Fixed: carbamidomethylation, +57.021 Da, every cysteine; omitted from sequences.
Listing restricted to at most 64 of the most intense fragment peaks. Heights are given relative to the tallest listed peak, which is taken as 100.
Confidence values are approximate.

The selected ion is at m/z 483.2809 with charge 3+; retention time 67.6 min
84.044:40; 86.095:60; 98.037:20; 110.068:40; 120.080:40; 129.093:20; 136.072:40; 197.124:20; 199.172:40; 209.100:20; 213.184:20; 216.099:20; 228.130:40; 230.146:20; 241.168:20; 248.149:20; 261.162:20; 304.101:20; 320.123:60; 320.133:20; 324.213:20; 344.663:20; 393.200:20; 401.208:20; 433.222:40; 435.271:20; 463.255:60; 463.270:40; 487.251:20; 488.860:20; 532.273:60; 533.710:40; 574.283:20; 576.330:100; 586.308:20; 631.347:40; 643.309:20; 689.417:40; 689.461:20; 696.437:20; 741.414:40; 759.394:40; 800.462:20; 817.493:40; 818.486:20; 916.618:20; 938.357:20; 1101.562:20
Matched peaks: 463.255 = y4; 576.330 = y5 +I; 689.417 = y6 +L; 817.493 = y7 +Q; 320.123 = b3 +DGF; 532.273 = b5 +IV; 631.347 = b6 +V; 759.394 = b7 +Q; 230.146 = y2-H2O; 800.462 = y7-NH3; 84.044 = Q-NH3 immonium; 86.095 = L/I immonium; 120.080 = F immonium
Ranking: {"DGFIVVQLISQTK": "secure, 99%"}
Mods: none | Monoisotopic mass: 1446.8082 Da | Backbone bonds with an ion: 6 of 12 | Neutral mass: 1446.821 Da | Order taken from the database: D1-F3, I4-V5, S10-K13

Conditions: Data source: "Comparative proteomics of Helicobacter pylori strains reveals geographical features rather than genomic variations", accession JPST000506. Sample details: organism: Helicobacter pylori. The sample was digested using trypsin.